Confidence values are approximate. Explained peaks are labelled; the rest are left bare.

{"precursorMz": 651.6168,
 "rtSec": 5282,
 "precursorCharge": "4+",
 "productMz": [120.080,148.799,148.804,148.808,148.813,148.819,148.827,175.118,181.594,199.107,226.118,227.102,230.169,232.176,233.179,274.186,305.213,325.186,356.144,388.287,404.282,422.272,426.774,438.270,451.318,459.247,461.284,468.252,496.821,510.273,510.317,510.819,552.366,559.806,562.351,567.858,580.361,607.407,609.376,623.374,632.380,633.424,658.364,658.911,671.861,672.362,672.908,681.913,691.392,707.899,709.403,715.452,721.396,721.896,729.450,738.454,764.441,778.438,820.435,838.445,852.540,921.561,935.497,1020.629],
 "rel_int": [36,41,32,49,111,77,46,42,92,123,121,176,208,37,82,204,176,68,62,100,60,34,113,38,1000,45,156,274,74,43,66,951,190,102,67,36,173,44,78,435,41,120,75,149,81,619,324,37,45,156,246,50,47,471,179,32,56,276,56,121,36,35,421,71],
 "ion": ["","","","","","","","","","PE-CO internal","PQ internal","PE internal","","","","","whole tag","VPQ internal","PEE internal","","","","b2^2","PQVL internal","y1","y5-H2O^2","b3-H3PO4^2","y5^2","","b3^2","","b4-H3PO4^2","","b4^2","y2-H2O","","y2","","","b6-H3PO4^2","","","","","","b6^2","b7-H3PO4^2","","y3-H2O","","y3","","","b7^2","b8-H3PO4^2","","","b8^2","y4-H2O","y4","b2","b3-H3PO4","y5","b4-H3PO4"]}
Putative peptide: (tmtpro)-K(tmtpro)DS(ph)VPQVLLPEEEK(tmtpro)
Estimated confidence: secure
PTMs: a TMTpro tag on the N-terminus, a TMTpro tag on K1, phosphorylation on S3 and a TMTpro tag on K14 | Calculated mass: 2602.4441 Da | Matched intensity: 73% | Backbone bonds with an ion: 11 of 13 | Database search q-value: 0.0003 | Order not shown by the fragments: K1-D2, P5-Q6

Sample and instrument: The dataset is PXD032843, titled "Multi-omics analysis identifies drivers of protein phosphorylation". Organism: Mus musculus. Sample details: strain: Collaborative Cross strains (mixed in multiplex); material: heart; treatment: fasted 6 hours; extract: Fe-NTA phosphopeptide enrichment; multiplexed samples: male and female mice of 58 Collaborative Cross strains plus pooled reference. Proteolysis was carried out with trypsin. Method used for fragmentation: HCD.